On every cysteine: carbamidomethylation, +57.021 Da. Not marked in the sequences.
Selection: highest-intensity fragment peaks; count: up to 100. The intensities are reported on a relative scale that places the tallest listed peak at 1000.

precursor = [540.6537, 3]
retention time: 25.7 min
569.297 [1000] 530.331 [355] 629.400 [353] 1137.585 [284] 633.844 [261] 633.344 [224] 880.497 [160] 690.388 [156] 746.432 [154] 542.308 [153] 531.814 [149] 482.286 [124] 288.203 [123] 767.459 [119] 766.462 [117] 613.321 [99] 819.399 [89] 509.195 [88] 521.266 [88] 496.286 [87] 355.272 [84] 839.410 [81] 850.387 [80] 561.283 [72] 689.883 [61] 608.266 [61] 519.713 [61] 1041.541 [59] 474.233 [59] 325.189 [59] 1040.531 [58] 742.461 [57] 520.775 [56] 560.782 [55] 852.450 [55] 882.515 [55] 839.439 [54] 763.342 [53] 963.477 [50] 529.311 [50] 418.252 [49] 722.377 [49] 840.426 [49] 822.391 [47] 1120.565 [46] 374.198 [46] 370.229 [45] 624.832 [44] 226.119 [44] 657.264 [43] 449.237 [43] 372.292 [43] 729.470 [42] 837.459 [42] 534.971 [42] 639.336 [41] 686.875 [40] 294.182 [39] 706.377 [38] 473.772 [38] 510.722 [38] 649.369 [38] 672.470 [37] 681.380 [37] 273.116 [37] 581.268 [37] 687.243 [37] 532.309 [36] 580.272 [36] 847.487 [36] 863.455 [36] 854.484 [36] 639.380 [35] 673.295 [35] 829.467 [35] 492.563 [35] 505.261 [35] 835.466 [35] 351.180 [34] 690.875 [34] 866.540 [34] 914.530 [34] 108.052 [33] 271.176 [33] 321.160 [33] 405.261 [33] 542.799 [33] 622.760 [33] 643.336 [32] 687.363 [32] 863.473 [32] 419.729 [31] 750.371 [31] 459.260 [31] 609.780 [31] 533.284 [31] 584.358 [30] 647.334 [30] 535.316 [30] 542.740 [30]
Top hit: KIIKPCNHVLEIR (99%)
Modified residues: only the fixed ones
Chemical formula: C72H126N22O18S
Calculated mass: 1618.9341 Da
Matched intensity: 53%
Ions assigned:
288.203 y2
530.331 y4
629.400 y5
766.462 y6
880.497 y7
1040.531 y8
520.775 y8++
1137.585 y9
569.297 y9++
633.344 y10++
689.883 y11++
746.432 y12++
355.272 b3
854.484 b7
496.286 b8++
271.176 y2-NH3
863.473 y7-NH3
1120.565 y9-NH3
560.782 y9-NH3++
624.832 y10-NH3++
681.380 y11-NH3++
837.459 b7-NH3
534.971 precursor-NH3+++
351.180 NHV internal
509.195 PCNH internal
608.266 PCNHV internal
561.283 y9-NH3++ M+1
633.844 y10++ M+1
1041.541 y8 M+1

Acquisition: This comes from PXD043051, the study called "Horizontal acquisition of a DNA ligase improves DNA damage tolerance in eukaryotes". Organism of origin: Adineta vaga. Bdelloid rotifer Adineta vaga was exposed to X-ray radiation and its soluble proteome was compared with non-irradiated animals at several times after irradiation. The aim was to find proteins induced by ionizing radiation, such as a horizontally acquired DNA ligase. Experimental condition: material: whole animal soluble protein extract. Enzyme used for proteolysis: trypsin. The mass spectrometer was timsTOF Pro.